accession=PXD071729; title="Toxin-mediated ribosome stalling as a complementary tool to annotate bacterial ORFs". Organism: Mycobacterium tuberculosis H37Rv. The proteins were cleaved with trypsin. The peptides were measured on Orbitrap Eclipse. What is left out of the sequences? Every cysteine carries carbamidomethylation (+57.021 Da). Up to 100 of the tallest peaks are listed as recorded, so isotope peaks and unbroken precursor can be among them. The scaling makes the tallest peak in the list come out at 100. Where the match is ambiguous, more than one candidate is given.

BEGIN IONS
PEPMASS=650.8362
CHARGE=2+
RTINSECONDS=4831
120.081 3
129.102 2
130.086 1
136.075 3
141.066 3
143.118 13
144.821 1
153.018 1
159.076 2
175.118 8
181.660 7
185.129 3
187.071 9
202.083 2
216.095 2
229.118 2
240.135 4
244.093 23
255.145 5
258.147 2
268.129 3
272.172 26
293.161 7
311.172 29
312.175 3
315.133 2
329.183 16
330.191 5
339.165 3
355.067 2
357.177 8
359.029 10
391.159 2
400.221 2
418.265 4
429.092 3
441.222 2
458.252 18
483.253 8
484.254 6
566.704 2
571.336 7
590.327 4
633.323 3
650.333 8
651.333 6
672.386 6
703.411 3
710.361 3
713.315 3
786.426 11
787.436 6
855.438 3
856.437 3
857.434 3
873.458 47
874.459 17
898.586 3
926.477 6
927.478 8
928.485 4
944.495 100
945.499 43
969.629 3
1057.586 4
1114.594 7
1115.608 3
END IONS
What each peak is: {"175.12": "y1", "272.17": "y2", "458.25": "y3", "571.34": "y4", "672.39": "y5", "786.43": "y6", "873.46": "y7", "944.50": "y8", "1057.59": "y9", "1114.59": "y10", "187.07": "b2", "244.09": "b3", "357.18": "b4", "255.15": "y2-NH3", "441.22": "y3-NH3", "855.44": "y7-H2O", "856.44": "y7-NH3", "926.48": "y8-H2O", "927.48": "y8-NH3", "339.17": "b4-H2O", "713.32": "b8-NH3", "159.08": "a2", "216.10": "a3", "329.18": "a4", "185.13": "IA internal", "202.08": "SN internal", "787.44": "y6 M+1", "857.43": "y7-NH3 M+1", "874.46": "y7 M+1", "928.49": "y8-NH3 M+1", "945.50": "y8 M+1"}
Assignment: ADGIASNTLWPR
Confidence: 99%
Modified residues: none
Molecular formula: C57H89N17O18
Bonds covered: 10 of 11
Species: Mycobacterium tuberculosis
Residues the ladder does not order: A1-D2